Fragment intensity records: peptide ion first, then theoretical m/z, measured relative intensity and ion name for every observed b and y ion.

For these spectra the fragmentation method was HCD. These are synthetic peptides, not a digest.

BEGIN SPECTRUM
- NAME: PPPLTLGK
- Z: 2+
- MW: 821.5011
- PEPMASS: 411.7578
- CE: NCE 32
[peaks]
147.11 [18%] = y1
195.11 [9%] = b2
204.13 [17%] = y2
314.71 [22%] = y6²⁺
317.22 [9%] = y3
363.23 [100%] = y7²⁺
405.25 [4%] = b4
418.27 [15%] = y4
506.30 [4%] = b5
531.35 [8%] = y5
628.40 [67%] = y6
725.46 [61%] = y7
END SPECTRUM

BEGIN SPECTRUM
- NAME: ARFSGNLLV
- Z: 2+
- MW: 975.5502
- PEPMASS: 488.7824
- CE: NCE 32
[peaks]
118.09 [10%] = y1
228.15 [1%] = b2
231.17 [11%] = y2
317.16 [4%] = b6²⁺
373.70 [4%] = b7²⁺
375.21 [3%] = b3
462.25 [1%] = b4
519.27 [3%] = b5
602.35 [4%] = y6
633.31 [84%] = b6
746.39 [100%] = b7
859.48 [13%] = b8
END SPECTRUM

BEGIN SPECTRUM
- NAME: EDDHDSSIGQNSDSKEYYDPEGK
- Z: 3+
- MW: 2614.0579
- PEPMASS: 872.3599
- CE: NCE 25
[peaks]
204.13 [19%] = y2
430.23 [83%] = y4
497.16 [9%] = b4
608.28 [11%] = y10²⁺
612.19 [13%] = b5
858.87 [22%] = y15²⁺
871.38 [8%] = y7
1000.43 [10%] = y8
1002.45 [10%] = y18²⁺
1059.96 [15%] = y19²⁺
1084.42 [18%] = b10
1093.43 [100%] = b19²⁺
1206.47 [14%] = b21²⁺
END SPECTRUM

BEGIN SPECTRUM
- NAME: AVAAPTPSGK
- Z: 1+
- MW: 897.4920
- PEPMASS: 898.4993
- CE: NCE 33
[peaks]
147.11 [1%] = y1
171.11 [8%] = b2
204.13 [6%] = y2
242.15 [25%] = b3
291.17 [5%] = y3
313.19 [12%] = b4
388.22 [100%] = y4
410.24 [2%] = b5
489.27 [6%] = y5
511.29 [3%] = b6
586.32 [56%] = y6
657.36 [20%] = y7
728.39 [12%] = y8
752.39 [1%] = b9
END SPECTRUM

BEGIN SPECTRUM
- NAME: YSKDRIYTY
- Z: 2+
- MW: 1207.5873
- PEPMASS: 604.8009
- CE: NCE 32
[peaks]
182.08 [58%] = y1
251.10 [20%] = b2
283.13 [68%] = y2
325.67 [8%] = b5²⁺
382.21 [14%] = b6²⁺
446.19 [4%] = y3
463.74 [17%] = b7²⁺
479.75 [34%] = y7²⁺
494.22 [5%] = b4
514.26 [24%] = b8²⁺
523.27 [38%] = y8²⁺
650.33 [26%] = b5
715.38 [23%] = y5
763.41 [38%] = b6
830.40 [68%] = y6
926.47 [56%] = b7
958.50 [77%] = y7
1027.52 [27%] = b8
1045.53 [100%] = y8
END SPECTRUM

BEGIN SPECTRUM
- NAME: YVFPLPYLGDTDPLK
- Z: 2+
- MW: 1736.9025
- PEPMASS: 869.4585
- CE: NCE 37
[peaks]
147.11 [14%] = y1
260.20 [6%] = y2
263.14 [73%] = b2
357.25 [74%] = y3
410.21 [5%] = b3
472.28 [9%] = y4
507.26 [4%] = b4
559.79 [18%] = y10²⁺
573.32 [26%] = y5
616.33 [1%] = y11²⁺
688.35 [7%] = y6
738.39 [1%] = y13²⁺
745.37 [38%] = y7
858.46 [32%] = y8
1021.52 [21%] = y9
1118.57 [100%] = y10
1231.66 [12%] = y11
1328.71 [27%] = y12
1475.78 [5%] = y13
END SPECTRUM

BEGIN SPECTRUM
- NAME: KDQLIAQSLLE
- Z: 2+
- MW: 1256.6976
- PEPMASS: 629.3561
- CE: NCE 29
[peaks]
148.06 [45%] = y1
244.13 [5%] = b2
261.14 [100%] = y2
299.68 [1%] = b5²⁺
335.20 [2%] = b6²⁺
372.19 [4%] = b3
374.23 [3%] = y3
399.23 [7%] = b7²⁺
442.75 [26%] = b8²⁺
461.26 [9%] = y4
485.27 [21%] = b4
499.29 [7%] = b9²⁺
555.83 [3%] = b10²⁺
589.32 [5%] = y5
598.36 [50%] = b5
660.36 [11%] = y6
669.39 [18%] = b6
773.44 [2%] = y7
797.45 [20%] = b7
884.48 [47%] = b8
886.52 [1%] = y8
997.57 [93%] = b9
1110.65 [14%] = b10
END SPECTRUM

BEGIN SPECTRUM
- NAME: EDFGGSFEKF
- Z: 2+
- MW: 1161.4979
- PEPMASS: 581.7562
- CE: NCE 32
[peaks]
166.09 [29%] = y1
245.08 [64%] = b2
294.18 [85%] = y2
329.17 [1%] = y5²⁺
392.15 [3%] = b3
423.22 [27%] = y3
449.17 [1%] = b4
459.72 [6%] = y8²⁺
506.19 [1%] = b5
570.29 [20%] = y4
593.22 [3%] = b6
657.32 [18%] = y5
714.35 [37%] = y6
740.29 [2%] = b7
771.37 [100%] = y7
869.33 [1%] = b8
918.44 [34%] = y8
997.43 [1%] = b9
1033.46 [8%] = y9
END SPECTRUM

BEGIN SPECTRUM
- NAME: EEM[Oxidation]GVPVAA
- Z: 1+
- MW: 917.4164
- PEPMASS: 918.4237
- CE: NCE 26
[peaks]
161.09 [1%] = y2
260.16 [1%] = y3
357.21 [100%] = y4
406.13 [6%] = b3
456.28 [2%] = y5
463.15 [17%] = b4
513.30 [1%] = y6
562.22 [45%] = b5
659.27 [3%] = b6
660.34 [1%] = y7
758.34 [8%] = b7
829.38 [4%] = b8
END SPECTRUM

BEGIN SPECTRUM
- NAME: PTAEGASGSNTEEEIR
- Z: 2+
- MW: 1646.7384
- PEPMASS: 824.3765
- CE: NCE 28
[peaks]
175.12 [15%] = y1
199.11 [33%] = b2
270.14 [25%] = b3
288.20 [22%] = y2
399.19 [48%] = b4
417.25 [10%] = y3
456.21 [13%] = b5
527.25 [27%] = b6
546.29 [14%] = y4
614.28 [15%] = b7
625.29 [5%] = y12²⁺
671.30 [4%] = b8
675.33 [9%] = y5
689.81 [4%] = y13²⁺
725.33 [19%] = y14²⁺
758.33 [3%] = b9
775.85 [9%] = y15²⁺
776.38 [12%] = y6
872.37 [3%] = b10
890.42 [14%] = y7
977.45 [20%] = y8
1034.47 [61%] = y9
1121.51 [100%] = y10
1192.54 [27%] = y11
1249.57 [82%] = y12
1360.55 [9%] = b14
1378.61 [42%] = y13
1449.65 [38%] = y14
1550.69 [9%] = y15
END SPECTRUM